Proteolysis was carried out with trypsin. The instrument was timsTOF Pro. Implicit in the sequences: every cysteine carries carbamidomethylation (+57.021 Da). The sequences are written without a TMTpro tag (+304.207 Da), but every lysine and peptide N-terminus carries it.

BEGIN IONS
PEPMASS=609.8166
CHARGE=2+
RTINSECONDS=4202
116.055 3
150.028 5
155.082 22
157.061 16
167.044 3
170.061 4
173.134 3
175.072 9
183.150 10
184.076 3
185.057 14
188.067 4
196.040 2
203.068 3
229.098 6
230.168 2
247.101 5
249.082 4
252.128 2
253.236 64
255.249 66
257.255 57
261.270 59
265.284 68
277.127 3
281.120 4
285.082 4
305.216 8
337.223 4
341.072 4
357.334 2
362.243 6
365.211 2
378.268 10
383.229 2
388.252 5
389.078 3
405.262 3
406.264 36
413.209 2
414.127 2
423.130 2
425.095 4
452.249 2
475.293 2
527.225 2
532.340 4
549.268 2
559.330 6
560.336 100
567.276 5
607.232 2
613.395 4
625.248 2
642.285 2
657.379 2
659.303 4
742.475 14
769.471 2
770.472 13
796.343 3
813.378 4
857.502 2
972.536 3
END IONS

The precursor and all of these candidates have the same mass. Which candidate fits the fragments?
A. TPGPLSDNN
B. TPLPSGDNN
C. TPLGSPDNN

A, TPGPLSDNN. In terms of matched b and y ions, the counts are 9 for A, 5 for B and 5 for C.

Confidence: 95%
Peaks accounted for: 247.101 [y2], 659.303 [y6], 813.378 [y8], 406.264 [b1], 560.336 [b3], 657.379 [b4], 770.472 [b5], 857.502 [b6], 972.536 [b7], 642.285 [y6-NH3], 796.343 [y8-NH3], 378.268 [a1], 532.340 [a3], 742.475 [a5], 452.249 [int PGPLS], 567.276 [int PGPLSD], 305.216 [tag ion]